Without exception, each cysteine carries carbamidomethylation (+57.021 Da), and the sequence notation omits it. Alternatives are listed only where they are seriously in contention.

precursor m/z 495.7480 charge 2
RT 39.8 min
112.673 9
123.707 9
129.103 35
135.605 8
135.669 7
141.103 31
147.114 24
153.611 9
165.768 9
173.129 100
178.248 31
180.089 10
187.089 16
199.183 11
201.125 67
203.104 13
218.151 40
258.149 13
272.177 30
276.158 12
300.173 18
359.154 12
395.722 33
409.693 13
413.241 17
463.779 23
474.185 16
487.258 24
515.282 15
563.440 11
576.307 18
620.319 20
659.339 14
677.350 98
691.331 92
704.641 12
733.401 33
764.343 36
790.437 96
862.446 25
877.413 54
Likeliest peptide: LWDDKDAK (0.98)
Modifications: none; Theoretical neutral mass: 989.4818 Da; Bonds covered: 5 of 7; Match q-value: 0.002; From protein: Eukaryotic translation initiation factor 3 subunit C (eif-3.C, O02328); Protein positions: 124-131; Species: Caenorhabditis elegans; Observed mass: 989.481 Da; Order taken from the database: D4-D6
Interpreted peaks: 129.10 y1-H2O | 147.11 y1 | 201.13 y2-NH3 | 218.15 y2 | 272.18 a2 | 300.17 b2 | 474.19 internal DDKD | 576.31 y5 | 691.33 y6 | 877.41 y7

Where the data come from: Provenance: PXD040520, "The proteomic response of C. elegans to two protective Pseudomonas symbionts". Organism of origin: Caenorhabditis elegans. Sample details: material: whole body; genotype: wild type; treatment: Pseudomonas lurida MYb11; time: 12 h post L4 (young adult); medium: peptone-free medium plates. Digestion enzyme: trypsin. MS instrument: Orbitrap Fusion Lumos | fragmentation: HCD.